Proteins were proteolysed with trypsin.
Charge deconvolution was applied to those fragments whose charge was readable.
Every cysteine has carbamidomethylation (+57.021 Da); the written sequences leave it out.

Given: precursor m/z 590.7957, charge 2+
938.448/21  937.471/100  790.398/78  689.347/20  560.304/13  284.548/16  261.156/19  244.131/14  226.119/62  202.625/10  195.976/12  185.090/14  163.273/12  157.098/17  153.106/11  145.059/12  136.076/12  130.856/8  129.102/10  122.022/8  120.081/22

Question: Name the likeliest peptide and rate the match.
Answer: GSVFTEEGINK (0.99)

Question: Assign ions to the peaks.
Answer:
mz,ion
261.16,y2
560.30,y5
689.35,y6
790.40,y7
937.47,y8
145.06,b2
244.13,b3
129.10,y1-H2O
226.12,b3-H2O
120.08,imm(F)

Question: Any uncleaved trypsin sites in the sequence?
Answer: Missed sites: 0.

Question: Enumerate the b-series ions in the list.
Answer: b2 and b3.

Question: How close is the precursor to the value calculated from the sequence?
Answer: Taking 590.7959 as the calculated m/z, the error equals -0.3 ppm.

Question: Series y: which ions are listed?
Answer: y2, y5, y6, y7 and y8.